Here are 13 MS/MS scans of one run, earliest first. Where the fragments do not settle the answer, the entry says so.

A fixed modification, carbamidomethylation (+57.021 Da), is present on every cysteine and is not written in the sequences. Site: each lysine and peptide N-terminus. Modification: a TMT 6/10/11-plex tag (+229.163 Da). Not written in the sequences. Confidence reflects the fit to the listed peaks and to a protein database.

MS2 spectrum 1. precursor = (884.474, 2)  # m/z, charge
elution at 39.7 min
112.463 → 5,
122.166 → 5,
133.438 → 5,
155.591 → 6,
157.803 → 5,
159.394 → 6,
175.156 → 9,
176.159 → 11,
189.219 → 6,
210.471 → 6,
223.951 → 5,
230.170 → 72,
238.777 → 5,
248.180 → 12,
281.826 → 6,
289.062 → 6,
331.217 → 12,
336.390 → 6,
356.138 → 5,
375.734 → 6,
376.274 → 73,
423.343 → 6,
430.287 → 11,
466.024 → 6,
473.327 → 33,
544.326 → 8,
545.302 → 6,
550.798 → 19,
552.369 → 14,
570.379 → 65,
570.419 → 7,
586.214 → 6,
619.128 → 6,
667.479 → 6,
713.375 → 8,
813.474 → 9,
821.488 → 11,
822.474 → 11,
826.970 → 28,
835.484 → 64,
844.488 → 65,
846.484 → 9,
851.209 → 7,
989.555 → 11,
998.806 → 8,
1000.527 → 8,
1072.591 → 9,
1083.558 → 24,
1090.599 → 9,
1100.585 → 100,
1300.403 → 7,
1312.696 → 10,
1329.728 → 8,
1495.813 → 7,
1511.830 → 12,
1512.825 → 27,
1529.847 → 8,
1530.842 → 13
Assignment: TVNSTRET(+79.97)PPK
Probability: 95%
Chemical formula: C67[13C]8H129N18[15N]2O26P; Calculated mass: 1766.9334 Da; Share of listed intensity explained: 51%; Observed mass: 1766.933 Da
Matched peaks:
376.274  y1
473.327  y2
570.379  y3
331.217  b1
430.287  b2
544.326  b3
552.369  y3-H2O
1000.527  b7-NH3
1100.585  b8-H3PO4
550.798  b8-H3PO4++
835.484  p-H3PO4++
230.170  cleaved tag

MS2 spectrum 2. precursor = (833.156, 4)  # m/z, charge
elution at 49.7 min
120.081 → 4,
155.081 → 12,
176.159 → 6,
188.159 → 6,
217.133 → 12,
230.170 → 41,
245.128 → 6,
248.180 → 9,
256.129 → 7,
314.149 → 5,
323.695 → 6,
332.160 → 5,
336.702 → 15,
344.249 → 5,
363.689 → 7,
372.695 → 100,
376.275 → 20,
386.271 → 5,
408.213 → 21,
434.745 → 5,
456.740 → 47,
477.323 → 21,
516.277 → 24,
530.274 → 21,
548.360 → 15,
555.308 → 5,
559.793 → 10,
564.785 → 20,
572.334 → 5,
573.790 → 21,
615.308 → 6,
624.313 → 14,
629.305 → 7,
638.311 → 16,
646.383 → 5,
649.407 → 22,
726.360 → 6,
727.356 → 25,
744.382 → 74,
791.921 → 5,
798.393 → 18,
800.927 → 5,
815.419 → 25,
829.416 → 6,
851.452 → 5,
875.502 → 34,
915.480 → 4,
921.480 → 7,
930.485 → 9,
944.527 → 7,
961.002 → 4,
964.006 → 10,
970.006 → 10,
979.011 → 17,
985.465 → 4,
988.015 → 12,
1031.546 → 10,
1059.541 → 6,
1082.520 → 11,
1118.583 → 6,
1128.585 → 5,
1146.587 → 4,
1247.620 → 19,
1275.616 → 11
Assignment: RGEGDAPFSEPGTTSTQRPSS(+79.97)PETATK
Probability: 75%
Other contenders: RGEGDAPFSEPGTTSTQRPS(+79.97)SPETATK - 10%; RGEGDAPFSEPGTTS(+79.97)TQRPSSPETATK - 5%; RGEGDAPFSEPGTTST(+79.97)QRPSSPETATK - 5%
These differ only in where the modification sits.
Observed mass: 3328.595 Da
Matched peaks for the first candidate:
376.275  y1
477.323  y2
548.360  y3
649.407  y4
875.502  y6
386.271  b1
572.334  b3
744.382  b5
372.695  b5++
815.419  b6
408.213  b6++
456.740  b7++
1059.541  b8
530.274  b8++
573.790  b9++
1275.616  b10
638.311  b10++
944.527  y7-H3PO4
1031.546  y8-H3PO4
516.277  y8-H3PO4++
800.927  y13-H3PO4++
851.452  y14-H3PO4++
930.485  y16-H3PO4++
979.011  y17-H3PO4++
555.308  b3-NH3
727.356  b5-NH3
363.689  b5-H2O++
798.393  b6-NH3
564.785  b9-H2O++
629.305  b10-H2O++
1247.620  a10
155.081  int(PG)
217.133  int(PF-CO)
245.128  int(PF)
256.129  int(PGT)
314.149  int(PFS-H2O)
332.160  int(PFS)
120.081  Imm-F
230.170  cleaved tag

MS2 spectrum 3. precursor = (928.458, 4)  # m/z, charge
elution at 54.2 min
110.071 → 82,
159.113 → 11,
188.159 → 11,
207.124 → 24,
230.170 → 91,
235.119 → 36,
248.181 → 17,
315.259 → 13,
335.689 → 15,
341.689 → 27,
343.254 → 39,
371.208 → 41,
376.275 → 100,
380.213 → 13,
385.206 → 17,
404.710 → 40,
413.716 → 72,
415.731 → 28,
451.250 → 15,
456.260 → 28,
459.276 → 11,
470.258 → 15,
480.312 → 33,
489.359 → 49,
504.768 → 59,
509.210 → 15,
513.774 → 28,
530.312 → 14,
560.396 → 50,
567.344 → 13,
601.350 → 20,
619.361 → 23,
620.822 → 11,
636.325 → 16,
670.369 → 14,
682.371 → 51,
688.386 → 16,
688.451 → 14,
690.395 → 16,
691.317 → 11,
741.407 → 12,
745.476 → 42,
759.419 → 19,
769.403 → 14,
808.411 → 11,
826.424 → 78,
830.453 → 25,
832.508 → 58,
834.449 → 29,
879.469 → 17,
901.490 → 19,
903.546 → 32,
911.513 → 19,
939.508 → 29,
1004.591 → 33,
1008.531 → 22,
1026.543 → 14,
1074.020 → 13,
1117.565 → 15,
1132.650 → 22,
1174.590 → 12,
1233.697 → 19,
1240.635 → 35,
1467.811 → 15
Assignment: LHSDSGISVDSQS(+79.97)LHDQQPHTQTASGQALK
Probability: 65%
Other contenders: LHSDSGISVDS(+79.97)QSLHDQQPHTQTASGQALK - 35%
These differ only in where the modification sits.
Observed mass: 3709.803 Da
Matched peaks for the first candidate:
376.275  y1
489.359  y2
560.396  y3
688.451  y4
745.476  y5
832.508  y6
903.546  y7
1004.591  y8
1132.650  y9
1233.697  y10
1467.811  y12
343.254  b1
480.312  b2
567.344  b3
682.371  b4
341.689  b4++
769.403  b5
385.206  b5++
826.424  b6
413.716  b6++
939.508  b7
470.258  b7++
1026.543  b8
513.774  b8++
1240.635  b10
620.822  b10++
808.411  b6-H2O
404.710  b6-H2O++
1008.531  b8-H2O
504.768  b8-H2O++
315.259  a1
741.407  a5
911.513  a7
207.124  int(PH-CO)
235.119  int(PH)
509.210  int(HDQQ)
110.071  Imm-H
230.170  cleaved tag

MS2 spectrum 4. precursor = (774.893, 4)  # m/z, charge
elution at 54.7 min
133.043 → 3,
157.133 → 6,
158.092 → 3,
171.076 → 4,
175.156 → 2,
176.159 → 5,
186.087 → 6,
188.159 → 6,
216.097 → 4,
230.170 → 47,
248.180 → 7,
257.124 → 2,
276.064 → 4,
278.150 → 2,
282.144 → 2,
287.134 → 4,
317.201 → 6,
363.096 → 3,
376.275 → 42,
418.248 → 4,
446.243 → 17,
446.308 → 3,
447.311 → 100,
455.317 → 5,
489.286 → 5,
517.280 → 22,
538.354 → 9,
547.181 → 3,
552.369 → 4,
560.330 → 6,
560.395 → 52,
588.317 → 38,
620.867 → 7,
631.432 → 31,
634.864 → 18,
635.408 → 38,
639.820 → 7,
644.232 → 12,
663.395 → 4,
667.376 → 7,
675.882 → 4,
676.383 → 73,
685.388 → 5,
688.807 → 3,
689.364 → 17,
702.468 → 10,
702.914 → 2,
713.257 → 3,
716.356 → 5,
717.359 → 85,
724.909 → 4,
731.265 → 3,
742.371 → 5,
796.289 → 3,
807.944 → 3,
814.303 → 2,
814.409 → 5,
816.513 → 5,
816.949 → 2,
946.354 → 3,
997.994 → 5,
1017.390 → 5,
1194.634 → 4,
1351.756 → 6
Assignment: SEAAEPPKT(+79.97)PPSSCDSTNAAIAK
Probability: 95%
Chemical formula: C120[13C]12H218N30[15N]3O47PS; Calculated mass: 3095.5455 Da; Share of listed intensity explained: 80%; Observed mass: 3095.543 Da
Matched peaks:
376.275  y1
447.311  y2
560.395  y3
631.432  y4
702.468  y5
816.513  y6
317.201  b1
446.243  b2
517.280  b3
588.317  b4
717.359  b5
814.409  b6
634.864  b8++
1351.756  b9-H3PO4
676.383  b9-H3PO4++
724.909  b10-H3PO4++
816.949  b12-H3PO4++
997.994  b15-H3PO4++
418.248  a2
489.286  a3
689.364  a5
158.092  int(NA-CO)
186.087  int(NA)
216.097  int(TN)
257.124  int(NAA)
276.064  int(CD)
282.144  int(PPS)
287.134  int(TNA)
363.096  int(SCD)
455.317  int(PK)
547.181  int(PSSCD)
552.369  int(PPK)
644.232  int(PPSSCD)
133.043  Imm-C(cam)
230.170  cleaved tag

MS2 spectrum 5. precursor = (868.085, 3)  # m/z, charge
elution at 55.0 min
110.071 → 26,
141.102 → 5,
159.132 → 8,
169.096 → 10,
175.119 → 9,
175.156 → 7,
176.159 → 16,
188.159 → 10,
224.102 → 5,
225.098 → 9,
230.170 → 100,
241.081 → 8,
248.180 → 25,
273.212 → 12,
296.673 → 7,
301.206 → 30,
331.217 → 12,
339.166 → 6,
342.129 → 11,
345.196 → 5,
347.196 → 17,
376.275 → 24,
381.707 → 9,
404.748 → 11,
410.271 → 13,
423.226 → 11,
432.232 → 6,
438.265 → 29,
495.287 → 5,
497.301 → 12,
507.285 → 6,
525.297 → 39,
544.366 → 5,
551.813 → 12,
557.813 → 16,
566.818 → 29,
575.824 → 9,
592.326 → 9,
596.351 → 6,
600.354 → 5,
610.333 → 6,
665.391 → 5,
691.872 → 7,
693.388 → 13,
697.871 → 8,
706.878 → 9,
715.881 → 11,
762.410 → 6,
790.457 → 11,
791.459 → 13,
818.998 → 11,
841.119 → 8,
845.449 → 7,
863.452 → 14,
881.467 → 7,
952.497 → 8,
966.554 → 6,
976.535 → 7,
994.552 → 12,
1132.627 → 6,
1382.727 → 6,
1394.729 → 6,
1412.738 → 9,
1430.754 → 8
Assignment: AHSPAS(+79.97)TLPNSPGS(+79.97)TFERK
Probability: 40%
Other contenders: AHSPAS(+79.97)TLPNSPGST(+79.97)FERK - 25%; AHSPAS(+79.97)TLPNS(+79.97)PGSTFERK - 15%; AHSPAST(+79.97)LPNSPGS(+79.97)TFERK - 5%
These differ only in where the modification sits.
Observed mass: 2601.233 Da
Matched peaks for the first candidate:
376.275  y1
404.748  y4++
301.206  b1
438.265  b2
525.297  b3
693.388  b5
347.196  b5++
791.459  y4-NH3
1132.627  y8-H3PO4
566.818  y8-H3PO4++
610.333  y9-H3PO4++
1430.754  y11-H3PO4
715.881  y11-H3PO4++
507.285  b3-H2O
762.410  b6-H3PO4
381.707  b6-H3PO4++
863.452  b7-H3PO4
432.232  b7-H3PO4++
976.535  b8-H3PO4
273.212  a1
410.271  a2
497.301  a3
665.391  a5
141.102  int(PA-CO)
169.096  int(PA)
225.098  int(HS)
110.071  Imm-H
230.170  cleaved tag

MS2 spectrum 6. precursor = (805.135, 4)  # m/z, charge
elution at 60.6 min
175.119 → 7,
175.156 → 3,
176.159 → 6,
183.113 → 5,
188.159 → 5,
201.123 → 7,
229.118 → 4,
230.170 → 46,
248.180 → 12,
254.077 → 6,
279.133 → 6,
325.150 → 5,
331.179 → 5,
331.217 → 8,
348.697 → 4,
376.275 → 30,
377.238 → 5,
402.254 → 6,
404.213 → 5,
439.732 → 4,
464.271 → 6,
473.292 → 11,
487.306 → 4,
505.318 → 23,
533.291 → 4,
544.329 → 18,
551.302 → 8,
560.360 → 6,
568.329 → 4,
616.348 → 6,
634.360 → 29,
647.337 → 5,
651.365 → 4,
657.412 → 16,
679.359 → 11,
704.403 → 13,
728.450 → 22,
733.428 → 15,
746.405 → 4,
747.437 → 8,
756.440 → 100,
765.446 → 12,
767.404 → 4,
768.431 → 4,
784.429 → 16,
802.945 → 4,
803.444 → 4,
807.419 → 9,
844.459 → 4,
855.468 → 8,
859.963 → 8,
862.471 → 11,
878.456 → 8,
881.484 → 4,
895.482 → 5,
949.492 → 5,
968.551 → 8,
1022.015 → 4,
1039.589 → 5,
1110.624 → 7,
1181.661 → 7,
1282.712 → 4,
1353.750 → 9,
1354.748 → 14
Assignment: FSSQQAATKQS(+79.97)NASS(+79.97)DVEVEEK
Probability: 55%
Other contenders: FSSQQAATKQS(+79.97)NAS(+79.97)SDVEVEEK - 40%
These differ only in where the modification sits.
Observed mass: 3216.511 Da
Matched peaks for the first candidate:
376.275  y1
505.318  y2
634.360  y3
733.428  y4
862.471  y5
377.238  b1
464.271  b2
551.302  b3
679.359  b4
807.419  b5
878.456  b6
949.492  b7
704.403  b9++
768.431  b10++
487.306  y2-H2O
616.348  y3-H2O
844.459  y5-H2O
533.291  b3-H2O
802.945  b11-H3PO4++
859.963  b12-H3PO4++
895.482  b13-H3PO4++
651.365  a4
230.170  cleaved tag
803.444  b11-H3PO4++ iso1

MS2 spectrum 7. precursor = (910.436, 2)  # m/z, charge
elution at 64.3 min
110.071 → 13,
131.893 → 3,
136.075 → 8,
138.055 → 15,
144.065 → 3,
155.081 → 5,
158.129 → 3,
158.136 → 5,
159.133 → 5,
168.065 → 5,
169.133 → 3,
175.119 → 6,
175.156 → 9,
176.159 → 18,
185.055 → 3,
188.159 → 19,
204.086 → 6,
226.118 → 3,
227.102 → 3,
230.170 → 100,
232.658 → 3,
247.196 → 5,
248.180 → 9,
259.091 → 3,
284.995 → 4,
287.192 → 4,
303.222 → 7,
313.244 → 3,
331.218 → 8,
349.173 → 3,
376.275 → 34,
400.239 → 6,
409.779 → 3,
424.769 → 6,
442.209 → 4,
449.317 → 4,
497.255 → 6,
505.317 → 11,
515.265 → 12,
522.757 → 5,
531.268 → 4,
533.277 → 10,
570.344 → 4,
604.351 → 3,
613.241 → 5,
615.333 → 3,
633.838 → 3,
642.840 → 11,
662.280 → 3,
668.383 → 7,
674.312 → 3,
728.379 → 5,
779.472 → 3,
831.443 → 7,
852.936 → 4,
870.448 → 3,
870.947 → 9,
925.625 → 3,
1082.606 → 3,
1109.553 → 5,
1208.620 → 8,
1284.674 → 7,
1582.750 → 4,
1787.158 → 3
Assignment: TS(+79.97)DVGGYYYEK
Probability: 95%
Chemical formula: C74[13C]8H121N14[15N]2O28P; Calculated mass: 1818.8483 Da; Share of listed intensity explained: 43%; Observed mass: 1818.857 Da
Matched peaks:
376.275  y1
505.317  y2
668.383  y3
831.443  y4
331.218  b1
613.241  b3
400.239  b2-H3PO4
515.265  b3-H3PO4
728.379  b6-H3PO4
303.222  a1
136.075  Imm-Y
230.170  cleaved tag

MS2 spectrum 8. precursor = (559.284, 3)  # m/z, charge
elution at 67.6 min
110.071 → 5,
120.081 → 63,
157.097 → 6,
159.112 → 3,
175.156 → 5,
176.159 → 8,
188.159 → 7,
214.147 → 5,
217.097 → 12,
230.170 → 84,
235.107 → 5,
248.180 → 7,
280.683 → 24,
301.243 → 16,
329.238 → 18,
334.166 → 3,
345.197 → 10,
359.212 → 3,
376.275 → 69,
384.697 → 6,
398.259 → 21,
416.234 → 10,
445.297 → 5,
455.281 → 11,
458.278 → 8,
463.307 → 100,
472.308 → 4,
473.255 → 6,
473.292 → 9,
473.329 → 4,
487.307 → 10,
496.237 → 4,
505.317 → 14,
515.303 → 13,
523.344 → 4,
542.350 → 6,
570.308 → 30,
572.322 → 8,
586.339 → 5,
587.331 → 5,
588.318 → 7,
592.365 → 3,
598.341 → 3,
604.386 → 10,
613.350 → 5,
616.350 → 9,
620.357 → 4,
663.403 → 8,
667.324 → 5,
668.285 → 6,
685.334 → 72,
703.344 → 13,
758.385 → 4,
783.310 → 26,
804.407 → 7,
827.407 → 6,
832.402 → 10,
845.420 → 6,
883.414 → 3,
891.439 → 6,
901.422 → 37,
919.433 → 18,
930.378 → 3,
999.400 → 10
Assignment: VS(+79.97)GDDFSVPSK
Probability: 99%
Chemical formula: C65[13C]8H117N14[15N]2O26P; Calculated mass: 1674.8272 Da; Share of listed intensity explained: 67%; Observed mass: 1674.830 Da
Matched peaks:
376.275  y1
463.307  y2
280.683  y3++
329.238  b1
496.237  b2
668.285  b4
783.310  b5
930.378  b6
445.297  y2-H2O
542.350  y3-H2O
398.259  b2-H3PO4
455.281  b3-H3PO4
570.308  b4-H3PO4
685.334  b5-H3PO4
832.402  b6-H3PO4
919.433  b7-H3PO4
999.400  b7-H2O
301.243  a1
217.097  int(FS-H2O)
235.107  int(FS)
120.081  Imm-F
230.170  cleaved tag

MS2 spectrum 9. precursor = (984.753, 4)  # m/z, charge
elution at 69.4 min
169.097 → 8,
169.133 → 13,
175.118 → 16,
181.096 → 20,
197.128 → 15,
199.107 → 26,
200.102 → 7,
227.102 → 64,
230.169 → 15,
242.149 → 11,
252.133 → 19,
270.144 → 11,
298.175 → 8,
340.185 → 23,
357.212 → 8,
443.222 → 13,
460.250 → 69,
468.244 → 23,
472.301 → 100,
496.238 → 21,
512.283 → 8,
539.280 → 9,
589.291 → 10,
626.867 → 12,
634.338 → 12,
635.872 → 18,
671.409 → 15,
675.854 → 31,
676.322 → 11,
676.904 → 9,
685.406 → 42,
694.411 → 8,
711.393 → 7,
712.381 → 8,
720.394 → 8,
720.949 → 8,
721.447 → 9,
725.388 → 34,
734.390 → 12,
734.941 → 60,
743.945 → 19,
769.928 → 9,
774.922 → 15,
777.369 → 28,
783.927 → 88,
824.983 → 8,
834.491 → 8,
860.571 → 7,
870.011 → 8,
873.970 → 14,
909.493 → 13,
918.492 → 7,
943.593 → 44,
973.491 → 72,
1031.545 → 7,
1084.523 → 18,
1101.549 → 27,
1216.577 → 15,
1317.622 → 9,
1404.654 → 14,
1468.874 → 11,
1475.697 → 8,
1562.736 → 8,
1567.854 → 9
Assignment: SSVKT(+79.97)PETVVPTAPELQASASTDQPVTSEPTSR
Probability: 80%
Other contenders: S(+79.97)SVKTPETVVPTAPELQASASTDQPVTSEPTSR - 10%; SS(+79.97)VKTPETVVPTAPELQASASTDQPVTSEPTSR - 5%
These differ only in where the modification sits.
Observed mass: 3934.983 Da
Matched peaks for the first candidate:
175.118  y1
460.250  y4
589.291  y5
676.322  y6
777.369  y7
973.491  y9
1101.549  y10
1216.577  y11
1317.622  y12
1404.654  y13
1475.697  y14
1562.736  y15
634.338  b7++
734.390  b9++
783.927  b10++
918.492  b13++
1031.545  b15++
443.222  y4-NH3
1084.523  y10-NH3
943.593  b5-H3PO4
472.301  b5-H3PO4++
512.283  b5-H2O++
635.872  b8-H3PO4++
675.854  b8-H2O++
685.406  b9-H3PO4++
725.388  b9-H2O++
1468.874  b10-H3PO4
734.941  b10-H3PO4++
774.922  b10-H2O++
873.970  b12-H2O++
909.493  b13-H2O++
169.097  int(AP)
169.133  int(VP-CO)
181.096  int(PT-H2O)
197.128  int(VP)
199.107  int(PT)
200.102  int(QA)
227.102  int(PE)
242.149  int(LQ)
252.133  int(PTA-H2O)
270.144  int(PTA)
298.175  int(VPT)
340.185  int(PEL)
468.244  int(PELQ)
496.238  int(PTAPE)
539.280  int(KT(+79.97))
230.169  cleaved tag

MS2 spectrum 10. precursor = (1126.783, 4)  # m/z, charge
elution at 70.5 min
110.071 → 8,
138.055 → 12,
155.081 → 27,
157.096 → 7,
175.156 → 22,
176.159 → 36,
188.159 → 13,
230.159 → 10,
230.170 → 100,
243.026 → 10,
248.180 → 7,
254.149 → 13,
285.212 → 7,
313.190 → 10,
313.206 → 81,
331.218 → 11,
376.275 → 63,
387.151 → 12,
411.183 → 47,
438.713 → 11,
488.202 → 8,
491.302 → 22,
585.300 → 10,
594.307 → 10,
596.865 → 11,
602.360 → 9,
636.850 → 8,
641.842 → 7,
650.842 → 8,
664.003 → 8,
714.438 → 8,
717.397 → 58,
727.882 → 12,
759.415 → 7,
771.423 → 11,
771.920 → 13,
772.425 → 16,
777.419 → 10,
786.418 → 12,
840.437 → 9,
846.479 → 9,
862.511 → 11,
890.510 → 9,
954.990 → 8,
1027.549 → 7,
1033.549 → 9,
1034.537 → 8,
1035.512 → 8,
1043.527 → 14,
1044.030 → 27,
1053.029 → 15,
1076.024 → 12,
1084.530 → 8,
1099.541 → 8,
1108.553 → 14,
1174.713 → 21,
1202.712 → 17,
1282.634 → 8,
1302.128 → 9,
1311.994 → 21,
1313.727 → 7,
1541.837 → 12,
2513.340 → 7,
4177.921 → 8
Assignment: T(+79.97)PPRDLPTIPGVTSPSSDEPPM(+15.99)EASQSHLRNS(+79.97)PEDK
Probability: 65%
Other contenders: T(+79.97)PPRDLPTIPGVTS(+79.97)PSSDEPPM(+15.99)EASQSHLRNSPEDK - 10%
These differ only in where the modification sits.
Observed mass: 4503.103 Da
Matched peaks for the first candidate:
376.275  y1
491.302  y2
717.397  y4
411.183  b1
438.713  b5++
594.307  b8++
650.842  b9++
727.882  b11++
777.419  b12++
786.418  y5-H3PO4
840.437  y13-H3PO4++
585.300  b8-H2O++
1202.712  b9-H3PO4
641.842  b9-H2O++
954.990  b16-NH3++
254.149  int(PGV)
387.151  int(PSSD)
110.071  Imm-H
230.170  cleaved tag

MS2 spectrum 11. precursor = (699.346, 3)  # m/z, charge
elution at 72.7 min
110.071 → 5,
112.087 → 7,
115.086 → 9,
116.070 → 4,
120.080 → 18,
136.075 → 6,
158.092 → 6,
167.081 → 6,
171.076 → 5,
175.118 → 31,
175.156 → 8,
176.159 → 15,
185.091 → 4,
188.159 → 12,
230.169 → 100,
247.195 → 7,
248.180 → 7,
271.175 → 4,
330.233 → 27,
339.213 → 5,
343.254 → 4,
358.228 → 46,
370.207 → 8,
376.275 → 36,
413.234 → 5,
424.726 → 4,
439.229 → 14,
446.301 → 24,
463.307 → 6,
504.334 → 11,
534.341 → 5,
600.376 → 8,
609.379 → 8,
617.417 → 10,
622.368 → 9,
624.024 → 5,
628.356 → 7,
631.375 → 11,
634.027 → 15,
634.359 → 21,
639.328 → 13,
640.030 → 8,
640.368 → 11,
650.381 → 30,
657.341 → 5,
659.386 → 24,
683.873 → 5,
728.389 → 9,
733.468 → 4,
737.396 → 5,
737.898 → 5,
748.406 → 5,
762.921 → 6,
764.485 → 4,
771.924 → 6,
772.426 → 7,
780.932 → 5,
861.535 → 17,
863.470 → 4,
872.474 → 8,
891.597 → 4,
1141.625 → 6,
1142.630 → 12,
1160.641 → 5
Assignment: QPS(+79.97)DS(+79.97)SVDKFVLR
Probability: 40%
Other contenders: QPS(+79.97)DSS(+79.97)VDKFVLR - 30%; QPSDS(+79.97)S(+79.97)VDKFVLR - 20%
These differ only in where the modification sits.
Observed mass: 2095.016 Da
Matched peaks for the first candidate:
175.118  y1
534.341  y4
891.597  y5
446.301  y5++
358.228  b1
158.092  y1-NH3
271.175  y2-NH3
631.375  y9-H3PO4++
639.328  b4-H3PO4
330.233  a1
659.386  int(SVDK)
112.087  Imm-R-NH3
120.080  Imm-F
230.169  cleaved tag

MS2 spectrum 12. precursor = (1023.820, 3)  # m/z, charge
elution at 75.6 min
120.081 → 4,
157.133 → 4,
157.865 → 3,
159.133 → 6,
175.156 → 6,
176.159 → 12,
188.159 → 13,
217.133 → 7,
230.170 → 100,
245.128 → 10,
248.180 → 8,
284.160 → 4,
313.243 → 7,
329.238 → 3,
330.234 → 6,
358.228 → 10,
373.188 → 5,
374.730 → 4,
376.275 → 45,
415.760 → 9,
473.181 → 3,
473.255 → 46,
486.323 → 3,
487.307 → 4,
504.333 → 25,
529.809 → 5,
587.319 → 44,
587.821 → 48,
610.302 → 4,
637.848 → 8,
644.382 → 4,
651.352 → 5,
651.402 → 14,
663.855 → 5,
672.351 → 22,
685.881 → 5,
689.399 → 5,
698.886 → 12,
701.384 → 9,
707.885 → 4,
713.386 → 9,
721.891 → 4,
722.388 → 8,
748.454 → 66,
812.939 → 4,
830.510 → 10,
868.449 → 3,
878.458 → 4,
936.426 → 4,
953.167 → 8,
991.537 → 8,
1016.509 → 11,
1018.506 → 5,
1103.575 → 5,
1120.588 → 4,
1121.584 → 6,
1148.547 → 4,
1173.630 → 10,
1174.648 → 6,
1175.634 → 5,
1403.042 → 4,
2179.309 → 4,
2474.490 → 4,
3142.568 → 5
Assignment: QDKPMDTS(+79.97)VLS(+79.97)EEGGEPFQK
Probability: 90%
Other contenders: QDKPMDT(+79.97)SVLS(+79.97)EEGGEPFQK - 10%
These differ only in where the modification sits.
Chemical formula: C118[13C]12H210N27[15N]3O48P2S; Calculated mass: 3068.4423 Da; Share of listed intensity explained: 72%; Observed mass: 3068.438 Da
Matched peaks for the first candidate:
376.275  y1
504.333  y2
651.402  y3
748.454  y4
374.730  y4++
991.537  y7
1120.588  y8
358.228  b1
473.255  b2
830.510  b3
415.760  b3++
529.809  b5++
1173.630  b6
587.319  b6++
637.848  b7++
486.323  y2-H2O
487.307  y2-NH3
672.351  b8-H3PO4++
721.891  b9-H3PO4++
330.234  a1
217.133  int(PF-CO)
245.128  int(PF)
373.188  int(PFQ)
701.384  int(DKPM)
120.081  Imm-F
230.170  cleaved tag
587.821  b6++ iso1
722.388  b9-H3PO4++ iso1

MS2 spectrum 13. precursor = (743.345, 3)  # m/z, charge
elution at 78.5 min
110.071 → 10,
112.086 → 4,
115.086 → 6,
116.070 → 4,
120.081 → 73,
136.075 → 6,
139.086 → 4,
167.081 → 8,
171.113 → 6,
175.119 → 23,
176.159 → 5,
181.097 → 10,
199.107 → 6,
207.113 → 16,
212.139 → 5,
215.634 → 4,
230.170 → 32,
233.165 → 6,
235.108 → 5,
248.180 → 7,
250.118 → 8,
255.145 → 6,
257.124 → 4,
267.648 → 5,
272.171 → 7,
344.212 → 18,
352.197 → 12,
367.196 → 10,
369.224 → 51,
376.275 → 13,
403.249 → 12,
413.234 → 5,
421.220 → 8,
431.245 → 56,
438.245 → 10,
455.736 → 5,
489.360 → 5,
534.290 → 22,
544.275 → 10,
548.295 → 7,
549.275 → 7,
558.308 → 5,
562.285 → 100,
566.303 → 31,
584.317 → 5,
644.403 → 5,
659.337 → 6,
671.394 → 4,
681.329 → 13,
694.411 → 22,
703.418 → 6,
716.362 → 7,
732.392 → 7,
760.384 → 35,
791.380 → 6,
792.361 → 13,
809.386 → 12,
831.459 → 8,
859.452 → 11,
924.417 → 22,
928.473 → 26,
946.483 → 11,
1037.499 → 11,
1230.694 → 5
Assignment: NSMPTVSFLDQDQS(+79.97)PPR
Probability: 99%
Chemical formula: C89[13C]4H148N24[15N]O34PS; Calculated mass: 2227.0183 Da; Share of listed intensity explained: 76%; Observed mass: 2227.013 Da
Matched peaks:
175.119  y1
272.171  y2
369.224  y3
344.212  b1
431.245  b2
562.285  b3
659.337  b4
760.384  b5
859.452  b6
946.483  b7
255.145  y2-NH3
352.197  y3-NH3
438.245  y4-H3PO4
566.303  y5-H3PO4
681.329  y6-H3PO4
809.386  y7-H3PO4
924.417  y8-H3PO4
1037.499  y9-H3PO4
413.234  b2-H2O
544.275  b3-H2O
928.473  b7-H2O
403.249  a2
534.290  a3
732.392  a5
831.459  a6
171.113  int(PT-CO)
181.097  int(PT-H2O)
199.107  int(PT)
207.113  int(SF-CO)
235.108  int(SF)
112.086  Imm-R-NH3
120.081  Imm-F
230.170  cleaved tag

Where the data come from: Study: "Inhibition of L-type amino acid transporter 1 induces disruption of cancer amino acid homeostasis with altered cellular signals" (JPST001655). The specimen is from Homo sapiens. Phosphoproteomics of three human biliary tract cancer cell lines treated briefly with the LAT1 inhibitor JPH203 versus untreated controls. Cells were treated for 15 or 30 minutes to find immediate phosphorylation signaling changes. The sample: material: biliary tract cancer cells; strain: KKU-213; time: 30 min; extract: Fe(III)-IMAC phosphopeptide enrichment. Digestion of the proteins employed trypsin. Instrument = Q Exactive.